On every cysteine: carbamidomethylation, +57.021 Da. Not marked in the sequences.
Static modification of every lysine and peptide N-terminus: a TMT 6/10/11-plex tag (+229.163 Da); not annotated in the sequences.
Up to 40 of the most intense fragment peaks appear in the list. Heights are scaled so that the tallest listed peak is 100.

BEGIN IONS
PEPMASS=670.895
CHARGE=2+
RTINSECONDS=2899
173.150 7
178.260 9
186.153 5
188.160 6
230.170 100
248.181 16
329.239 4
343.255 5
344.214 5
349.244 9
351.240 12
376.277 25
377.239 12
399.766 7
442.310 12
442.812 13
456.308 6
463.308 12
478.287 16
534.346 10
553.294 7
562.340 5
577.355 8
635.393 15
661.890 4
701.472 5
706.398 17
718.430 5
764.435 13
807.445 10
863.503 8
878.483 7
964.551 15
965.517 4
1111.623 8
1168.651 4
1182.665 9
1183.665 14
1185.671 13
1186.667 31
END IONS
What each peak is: y1 = 376.277; y2 = 463.308; y3 = 534.346; y4 = 635.393; y5 = 764.435; y6 = 863.503; y7 = 964.551; b1 = 377.239; b2 = 478.287; b3 = 577.355; b4 = 706.398; b5 = 807.445; b6 = 878.483; b7 = 965.517; a1 = 349.244; precursor-H2O++ = 661.890; intact tag = 230.170
Suggested sequence: FTVETASK
Reliability: almost certain, 99%
Modified residues: only the fixed ones
Chemical formula: C55[13C]8H103N11[15N]2O18
Calculated monoisotopic mass: 1339.7753 Da
Share of listed intensity explained: 58%
Cleavages seen: 7 of 7
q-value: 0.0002
Source protein: DNA topoisomerase 2-alpha (TOP2A, P41515)
Protein positions: 176-183

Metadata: Species: Cricetulus griseus. Recorded for this sample: tmt channels: CHO-K1-IgG cells, CHL-YN-IgG cells, lung tissue (triplicates); fraction: 12. Protein digestion was performed with trypsin. Instrument used: Orbitrap Fusion Lumos. Fragmentation used: HCD.